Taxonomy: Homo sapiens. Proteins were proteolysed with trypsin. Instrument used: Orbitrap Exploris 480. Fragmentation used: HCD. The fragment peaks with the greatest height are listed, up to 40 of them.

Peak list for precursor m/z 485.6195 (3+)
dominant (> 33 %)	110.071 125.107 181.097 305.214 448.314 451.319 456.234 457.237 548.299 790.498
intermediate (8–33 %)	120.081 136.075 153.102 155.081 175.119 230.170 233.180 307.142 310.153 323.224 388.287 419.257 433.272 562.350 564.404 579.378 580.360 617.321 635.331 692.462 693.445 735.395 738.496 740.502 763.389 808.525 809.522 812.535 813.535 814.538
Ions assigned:
451.319,y1 +K(tmtpro)
579.378,y2 +Q
692.462,y3 +L
433.272,b1 +(tmtpro)-Q
548.299,b2 +D
635.331,b3 +S
763.389,b4 +Q
562.350,y2-NH3
617.321,b3-H2O
735.395,a4
457.237,SQLQ internal
305.214,intact tag
Matches:
1. (tmtpro)-QDSQLQK(tmtpro) [0.99]
Mods: a TMTpro tag on the N-terminus and a TMTpro tag on K7 | Chemical formula: C50[13C]14H109N13[15N]4O20 | Monoisotopic mass: 1453.8386 Da | Backbone bonds with an ion: 6 of 6 | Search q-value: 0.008 | Source protein: Zinc-alpha-2-glycoprotein (AZGP1, P25311) | Measured neutral mass: 1453.837 Da | Residues whose order the peaks leave open: none